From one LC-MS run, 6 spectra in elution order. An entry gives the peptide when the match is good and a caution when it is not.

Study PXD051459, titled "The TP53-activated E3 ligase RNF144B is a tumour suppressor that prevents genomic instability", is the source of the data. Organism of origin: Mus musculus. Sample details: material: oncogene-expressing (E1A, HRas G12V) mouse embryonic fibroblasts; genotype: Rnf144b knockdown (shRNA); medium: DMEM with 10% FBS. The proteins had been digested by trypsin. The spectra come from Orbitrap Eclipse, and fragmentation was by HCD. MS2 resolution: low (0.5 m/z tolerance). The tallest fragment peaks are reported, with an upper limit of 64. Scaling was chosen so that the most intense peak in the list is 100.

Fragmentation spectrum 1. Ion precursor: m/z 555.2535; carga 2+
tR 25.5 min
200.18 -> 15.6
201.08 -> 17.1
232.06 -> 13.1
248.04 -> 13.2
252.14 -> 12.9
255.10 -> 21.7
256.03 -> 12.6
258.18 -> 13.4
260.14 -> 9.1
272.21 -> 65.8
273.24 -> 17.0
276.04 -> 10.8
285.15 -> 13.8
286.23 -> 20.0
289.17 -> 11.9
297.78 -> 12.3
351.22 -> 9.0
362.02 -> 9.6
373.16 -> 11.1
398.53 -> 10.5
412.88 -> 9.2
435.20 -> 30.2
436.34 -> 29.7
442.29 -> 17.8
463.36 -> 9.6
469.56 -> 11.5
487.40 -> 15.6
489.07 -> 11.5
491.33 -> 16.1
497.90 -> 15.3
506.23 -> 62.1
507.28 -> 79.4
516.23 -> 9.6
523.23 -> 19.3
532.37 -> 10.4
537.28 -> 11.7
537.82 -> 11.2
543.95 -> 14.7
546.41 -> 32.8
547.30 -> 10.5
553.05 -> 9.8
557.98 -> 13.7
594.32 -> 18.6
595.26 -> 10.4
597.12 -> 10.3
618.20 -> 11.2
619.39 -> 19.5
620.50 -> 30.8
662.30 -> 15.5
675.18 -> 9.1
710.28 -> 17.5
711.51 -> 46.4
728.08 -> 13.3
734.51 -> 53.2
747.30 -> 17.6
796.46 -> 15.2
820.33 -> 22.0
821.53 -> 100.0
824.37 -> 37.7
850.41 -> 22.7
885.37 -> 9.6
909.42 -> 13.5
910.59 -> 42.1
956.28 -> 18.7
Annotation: 272.21 [y2+] | 289.17 [b3+] | 435.20 [y3+] | 491.33 [b5+ or y8++] | 506.23 [y4+] | 546.41 [precursor-H2O++] | 619.39 [y5+] | 675.18 [b7+] | 734.51 [y6+] | 820.33 [b8-H2O+] | 821.53 [y7+]
Assignment: AGC(+57.02)SN(+0.98)IAYPR, strong
Share of listed intensity explained: 32%
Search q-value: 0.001
Protein: Sodium/myo-inositol cotransporter (Slc5a3, Q9JKZ2)

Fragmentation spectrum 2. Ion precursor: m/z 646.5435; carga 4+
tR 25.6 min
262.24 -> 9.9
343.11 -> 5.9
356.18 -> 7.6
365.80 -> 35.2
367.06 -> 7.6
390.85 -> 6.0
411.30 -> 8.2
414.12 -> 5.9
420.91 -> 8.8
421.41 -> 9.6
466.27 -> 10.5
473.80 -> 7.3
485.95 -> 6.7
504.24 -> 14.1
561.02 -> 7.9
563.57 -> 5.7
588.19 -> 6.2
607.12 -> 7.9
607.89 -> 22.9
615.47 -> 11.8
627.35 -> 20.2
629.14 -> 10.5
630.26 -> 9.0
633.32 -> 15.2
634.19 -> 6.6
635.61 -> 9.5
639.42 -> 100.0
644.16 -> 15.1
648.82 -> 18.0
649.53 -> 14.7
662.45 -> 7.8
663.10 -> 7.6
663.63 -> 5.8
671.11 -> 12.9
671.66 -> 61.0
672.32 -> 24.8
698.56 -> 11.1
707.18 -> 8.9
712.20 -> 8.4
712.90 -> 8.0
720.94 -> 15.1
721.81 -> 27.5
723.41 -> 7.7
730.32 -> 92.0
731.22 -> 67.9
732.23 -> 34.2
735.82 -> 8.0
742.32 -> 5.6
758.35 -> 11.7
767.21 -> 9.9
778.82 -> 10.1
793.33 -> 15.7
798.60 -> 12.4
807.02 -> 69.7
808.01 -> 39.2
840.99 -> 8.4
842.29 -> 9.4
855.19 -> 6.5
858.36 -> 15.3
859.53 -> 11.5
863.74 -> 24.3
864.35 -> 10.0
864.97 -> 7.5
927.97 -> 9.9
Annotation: 262.24 [y2+] | 365.80 [y6++] | 367.06 [b3+] | 504.24 [y4+] | 607.12 [b12++] | 633.32 [y5+] | 634.19 [y5+ isotope] | 671.66 [b13++] | 720.94 [b14++] | 721.81 [y13++] | 730.32 [y6+] | 807.02 [b16++] | 858.36 [y7+]
Assignment: DNHHQGSHGDGAQVN(+0.98)GIQPEEISR, moderate; DN(+0.98)HHQGSHGDGAQVNGIQPEEISR, very weak; DNHHQ(+0.98)GSHGDGAQVNGIQPEEISR, very weak
Protein: General vesicular transport factor p115 (Uso1, Q9Z1Z0)

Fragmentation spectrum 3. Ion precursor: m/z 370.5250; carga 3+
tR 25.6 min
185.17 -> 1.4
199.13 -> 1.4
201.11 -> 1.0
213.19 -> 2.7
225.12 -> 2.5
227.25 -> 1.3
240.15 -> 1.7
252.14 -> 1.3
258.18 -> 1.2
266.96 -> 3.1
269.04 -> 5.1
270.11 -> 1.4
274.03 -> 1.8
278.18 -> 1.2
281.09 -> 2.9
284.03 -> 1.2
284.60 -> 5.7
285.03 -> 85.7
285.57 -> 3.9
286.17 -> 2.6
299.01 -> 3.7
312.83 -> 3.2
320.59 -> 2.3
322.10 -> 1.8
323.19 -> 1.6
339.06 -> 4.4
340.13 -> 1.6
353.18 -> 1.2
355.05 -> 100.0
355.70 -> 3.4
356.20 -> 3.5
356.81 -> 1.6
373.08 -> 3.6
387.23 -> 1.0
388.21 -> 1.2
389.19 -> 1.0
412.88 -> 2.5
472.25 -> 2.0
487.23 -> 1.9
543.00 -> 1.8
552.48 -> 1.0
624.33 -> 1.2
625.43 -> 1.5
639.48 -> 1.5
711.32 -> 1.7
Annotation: none
Assignment: unidentified

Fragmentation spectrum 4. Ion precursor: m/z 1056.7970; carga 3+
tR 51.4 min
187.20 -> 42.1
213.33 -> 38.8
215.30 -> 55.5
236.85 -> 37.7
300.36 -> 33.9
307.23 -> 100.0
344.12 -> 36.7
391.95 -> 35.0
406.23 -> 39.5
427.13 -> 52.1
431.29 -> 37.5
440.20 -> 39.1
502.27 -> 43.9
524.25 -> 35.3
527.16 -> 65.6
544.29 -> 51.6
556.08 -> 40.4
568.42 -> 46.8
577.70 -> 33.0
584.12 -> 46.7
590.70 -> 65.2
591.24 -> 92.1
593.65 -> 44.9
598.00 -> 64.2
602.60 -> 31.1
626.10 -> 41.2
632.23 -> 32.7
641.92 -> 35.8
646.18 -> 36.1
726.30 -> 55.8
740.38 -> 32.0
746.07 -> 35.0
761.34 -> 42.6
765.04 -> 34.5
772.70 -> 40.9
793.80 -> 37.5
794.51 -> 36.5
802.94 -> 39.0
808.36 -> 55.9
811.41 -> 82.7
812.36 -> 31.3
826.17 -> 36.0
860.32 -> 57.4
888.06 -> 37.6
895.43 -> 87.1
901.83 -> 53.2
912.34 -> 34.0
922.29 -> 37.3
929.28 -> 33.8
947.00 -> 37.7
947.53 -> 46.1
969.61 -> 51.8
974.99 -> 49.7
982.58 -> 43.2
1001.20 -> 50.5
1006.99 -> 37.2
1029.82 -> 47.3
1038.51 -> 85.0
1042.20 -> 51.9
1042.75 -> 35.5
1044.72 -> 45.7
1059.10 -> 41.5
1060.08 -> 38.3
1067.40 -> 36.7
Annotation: 187.20 [a2+] | 215.30 [b2+] | 307.23 [y2+] | 344.12 [b3+] | 406.23 [y3+] | 808.36 [y7+] | 860.32 [b8+] | 895.43 [y8+] | 947.53 [b9+]
Assignment: VDEETSQASPLEGGGSNVETPSTSAC(+57.02)GNVC(+57.02)K picked at isotope +1, strong
Share of listed intensity explained: 18%
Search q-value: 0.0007
Protein: S1 RNA-binding domain-containing protein 1 (Srbd1, Q497V5)

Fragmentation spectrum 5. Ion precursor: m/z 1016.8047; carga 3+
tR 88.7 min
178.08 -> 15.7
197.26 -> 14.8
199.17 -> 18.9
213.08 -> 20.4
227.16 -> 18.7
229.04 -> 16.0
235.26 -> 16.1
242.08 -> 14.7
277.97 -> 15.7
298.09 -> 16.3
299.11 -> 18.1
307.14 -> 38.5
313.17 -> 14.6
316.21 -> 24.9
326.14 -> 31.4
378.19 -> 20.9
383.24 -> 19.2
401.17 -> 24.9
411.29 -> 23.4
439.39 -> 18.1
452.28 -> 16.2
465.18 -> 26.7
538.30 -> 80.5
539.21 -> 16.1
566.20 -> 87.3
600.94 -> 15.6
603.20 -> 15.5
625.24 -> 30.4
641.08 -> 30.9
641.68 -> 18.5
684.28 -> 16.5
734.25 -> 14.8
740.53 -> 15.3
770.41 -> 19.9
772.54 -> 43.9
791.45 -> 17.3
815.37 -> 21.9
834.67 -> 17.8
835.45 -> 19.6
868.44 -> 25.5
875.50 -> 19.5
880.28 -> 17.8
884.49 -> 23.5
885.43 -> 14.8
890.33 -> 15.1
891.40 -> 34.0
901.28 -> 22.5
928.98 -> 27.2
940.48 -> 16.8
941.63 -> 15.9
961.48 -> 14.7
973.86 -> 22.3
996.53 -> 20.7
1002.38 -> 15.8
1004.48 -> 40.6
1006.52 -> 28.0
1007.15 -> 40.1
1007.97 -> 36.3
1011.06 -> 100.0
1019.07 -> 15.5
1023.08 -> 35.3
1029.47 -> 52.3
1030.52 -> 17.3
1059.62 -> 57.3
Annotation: 229.04 [b2+] | 298.09 [b3-H2O+] | 307.14 [y2+] | 313.17 [y5++] | 316.21 [b3+] | 378.19 [y3+] | 411.29 [b4-H2O+] | 465.18 [y4+] | 566.20 [b5+] | 625.24 [y5+] | 734.25 [b13++] | 772.54 [y6+] | 791.45 [y13++] | 875.50 [b15-H2O++ or y15-H2O++] | 884.49 [y15++ or b15++] | 891.40 [b8+] | 1004.48 [b9+] | 1023.08 [y17++] | 1029.47 [y9+] | 1030.52 [y9+ isotope]
Assignment: LDSLHPDLIYNVSWNHN(+0.98)GSLFC(+57.02)SAC(+57.02)K, moderate; LDSLHPDLIYNVSWN(+0.98)HNGSLFC(+57.02)SAC(+57.02)K, very weak
Protein: Coronin-1B (Coro1b, Q9WUM3)

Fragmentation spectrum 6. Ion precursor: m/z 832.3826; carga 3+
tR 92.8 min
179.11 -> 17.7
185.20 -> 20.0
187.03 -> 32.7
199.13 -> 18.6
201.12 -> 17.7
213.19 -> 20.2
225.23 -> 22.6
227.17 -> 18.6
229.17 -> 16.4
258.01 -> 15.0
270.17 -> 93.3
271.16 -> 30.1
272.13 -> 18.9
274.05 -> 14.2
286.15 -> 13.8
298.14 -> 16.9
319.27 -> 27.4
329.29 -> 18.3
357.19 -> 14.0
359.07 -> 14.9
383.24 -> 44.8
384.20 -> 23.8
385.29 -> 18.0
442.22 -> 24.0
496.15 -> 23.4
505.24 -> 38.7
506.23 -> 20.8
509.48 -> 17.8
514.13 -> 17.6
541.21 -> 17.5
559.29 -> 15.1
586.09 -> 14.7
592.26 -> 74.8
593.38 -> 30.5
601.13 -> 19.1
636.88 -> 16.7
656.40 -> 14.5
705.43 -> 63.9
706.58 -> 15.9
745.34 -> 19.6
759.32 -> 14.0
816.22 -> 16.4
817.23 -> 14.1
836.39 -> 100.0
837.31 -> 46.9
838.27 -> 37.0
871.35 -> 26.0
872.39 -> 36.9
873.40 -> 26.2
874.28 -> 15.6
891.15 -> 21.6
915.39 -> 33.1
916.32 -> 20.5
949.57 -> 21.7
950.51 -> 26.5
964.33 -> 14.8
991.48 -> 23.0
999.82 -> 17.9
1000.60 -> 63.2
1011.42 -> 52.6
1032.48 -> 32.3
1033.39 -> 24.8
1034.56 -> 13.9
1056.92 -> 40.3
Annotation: 201.12 [b2+ or y2-NH3+] | 258.01 [b3+] | 319.27 [y3+] | 505.24 [y5+] | 541.21 [b6-H2O+] | 559.29 [b6+] | 592.26 [y6+] | 593.38 [y6+ isotope] | 705.43 [y7+] | 706.58 [y7+ isotope] | 836.39 [y8+] | 837.31 [y8+ isotope] | 949.57 [y9+]
Assignment: AEGSDVANAVLDGADC(+57.02)IMLSGETAK picked at isotope +1, strong
Share of listed intensity explained: 28%